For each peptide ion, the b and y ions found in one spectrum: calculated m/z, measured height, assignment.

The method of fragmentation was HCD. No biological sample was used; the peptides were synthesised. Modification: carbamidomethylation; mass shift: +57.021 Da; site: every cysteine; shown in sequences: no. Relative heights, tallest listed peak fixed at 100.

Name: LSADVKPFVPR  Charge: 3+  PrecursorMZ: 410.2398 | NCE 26
175.119, Intensität 9 y1
201.123, Intensität 12 b2
272.172, Intensität 6 y2
308.184, Intensität 12 y5²⁺
372.232, Intensität 15 y6²⁺
421.766, Intensität 7 y7²⁺
479.274, Intensität 9 b9²⁺
479.279, Intensität 9 y8²⁺
514.798, Intensität 30 y9²⁺
518.309, Intensität 9 y4
558.314, Intensität 64 y10²⁺
615.361, Intensität 100 y5
743.456, Intensität 12 y6

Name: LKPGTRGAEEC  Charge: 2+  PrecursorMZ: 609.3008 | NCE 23
179.048, Intensität 3 y1
242.186, Intensität 34 b2
308.091, Intensität 1 y2
488.711, Intensität 52 y9²⁺
520.280, Intensität 2 b10²⁺
552.759, Intensität 5 y10²⁺
781.468, Intensität 1 b8
879.362, Intensität 2 y8
910.510, Intensität 1 b9
976.415, Intensität 100 y9
1039.553, Intensität 2 b10

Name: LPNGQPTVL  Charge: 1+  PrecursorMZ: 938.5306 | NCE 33
211.144, Intensität 19 b2
231.170, Intensität 16 y2
325.187, Intensität 15 b3
332.218, Intensität 3 y3
382.208, Intensität 33 b4
429.271, Intensität 67 y4
510.267, Intensität 100 b5
557.329, Intensität 3 y5
607.320, Intensität 2 b6
708.367, Intensität 7 b7
807.436, Intensität 13 b8
825.446, Intensität 15 y8